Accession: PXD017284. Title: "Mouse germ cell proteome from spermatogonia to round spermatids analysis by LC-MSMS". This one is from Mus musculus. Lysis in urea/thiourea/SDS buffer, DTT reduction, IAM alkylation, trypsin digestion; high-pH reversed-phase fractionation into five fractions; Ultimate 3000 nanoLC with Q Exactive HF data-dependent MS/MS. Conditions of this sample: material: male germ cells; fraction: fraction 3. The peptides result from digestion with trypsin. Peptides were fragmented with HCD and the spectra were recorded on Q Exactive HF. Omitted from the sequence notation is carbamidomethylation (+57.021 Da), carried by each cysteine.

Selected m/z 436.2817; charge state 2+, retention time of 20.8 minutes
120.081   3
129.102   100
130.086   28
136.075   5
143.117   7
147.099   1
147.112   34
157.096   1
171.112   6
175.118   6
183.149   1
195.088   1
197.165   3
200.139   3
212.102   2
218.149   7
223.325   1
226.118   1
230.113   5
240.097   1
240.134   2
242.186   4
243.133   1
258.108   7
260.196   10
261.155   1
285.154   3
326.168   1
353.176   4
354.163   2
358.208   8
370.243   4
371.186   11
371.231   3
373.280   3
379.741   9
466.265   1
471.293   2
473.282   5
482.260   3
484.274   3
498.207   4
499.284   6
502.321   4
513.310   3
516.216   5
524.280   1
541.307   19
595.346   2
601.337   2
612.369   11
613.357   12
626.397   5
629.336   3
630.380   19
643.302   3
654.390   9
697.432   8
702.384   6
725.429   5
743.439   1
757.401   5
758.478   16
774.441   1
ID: IKQEIIK - 90%
Mods: none
Chemical formula: C40H74N10O11
Theoretical neutral mass: 870.5539 Da
Precursor mass error: -5.7 ppm
Share of listed intensity explained: 60%
Order taken from the database: none
Annotated peaks:
147.112 y1
260.196 y2
373.280 y3
502.321 y4
630.380 y5
758.478 y6
379.741 y6^2
242.186 b2
370.243 b3
499.284 b4
612.369 b5
129.102 y1-H2O
130.086 y1-NH3
613.357 y5-NH3
371.231 y6-NH3^2
482.260 b4-NH3
595.346 b5-NH3
471.293 a4
484.274 int QEII